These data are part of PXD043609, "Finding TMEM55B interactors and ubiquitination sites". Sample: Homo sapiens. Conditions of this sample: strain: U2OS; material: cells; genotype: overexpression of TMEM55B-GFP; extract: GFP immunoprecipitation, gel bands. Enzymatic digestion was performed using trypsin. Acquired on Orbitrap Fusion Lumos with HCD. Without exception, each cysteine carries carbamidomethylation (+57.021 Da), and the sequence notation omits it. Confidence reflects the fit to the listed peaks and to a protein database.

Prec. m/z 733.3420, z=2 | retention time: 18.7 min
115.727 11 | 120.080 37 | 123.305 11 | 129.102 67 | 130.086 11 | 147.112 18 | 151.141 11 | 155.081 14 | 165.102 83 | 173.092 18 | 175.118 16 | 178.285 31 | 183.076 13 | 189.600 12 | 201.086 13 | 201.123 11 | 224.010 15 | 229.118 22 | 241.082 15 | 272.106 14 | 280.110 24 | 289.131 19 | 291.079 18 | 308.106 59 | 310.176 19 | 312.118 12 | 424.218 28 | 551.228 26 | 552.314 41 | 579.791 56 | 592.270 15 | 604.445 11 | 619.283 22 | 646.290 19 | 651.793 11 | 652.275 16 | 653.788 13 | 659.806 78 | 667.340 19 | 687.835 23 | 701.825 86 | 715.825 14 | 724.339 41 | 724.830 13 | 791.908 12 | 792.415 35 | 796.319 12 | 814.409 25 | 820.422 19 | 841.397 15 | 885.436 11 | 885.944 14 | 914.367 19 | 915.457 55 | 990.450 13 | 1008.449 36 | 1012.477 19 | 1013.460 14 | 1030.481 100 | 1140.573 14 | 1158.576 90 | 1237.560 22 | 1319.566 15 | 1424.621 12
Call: FCKDTFDKNYK (prob. 99%)
Modifications: only the fixed ones
Chemical formula: C66H96N16O20S
Theoretical neutral mass: 1464.6708 Da
Error: -0.9 ppm
Intensity explained: 55%
Bonds covered: 10 of 10
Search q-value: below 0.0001
From protein: Ras-related protein Rab-34 (RAB34, Q9BZG1)
Protein's organism: Homo sapiens
Observed mass: 1464.669 Da
Order taken from the database: none
Identified fragments: 147.112 is y1; 310.176 is y2; 424.218 is y3; 552.314 is y4; 667.340 is y5; 814.409 is y6; 915.457 is y7; 1030.481 is y8; 1158.576 is y9; 579.791 is y9++; 659.806 is y10++; 308.106 is b2; 551.228 is b4; 652.275 is b5; 914.367 is b7; 1319.566 is b10; 129.102 is y1-H2O; 130.086 is y1-NH3; 1012.477 is y8-H2O; 1013.460 is y8-NH3; 1140.573 is y9-H2O; 280.110 is a2; 724.339 is p-H2O++; 724.830 is p-NH3++; 289.131 is int CK; 120.080 is immonium F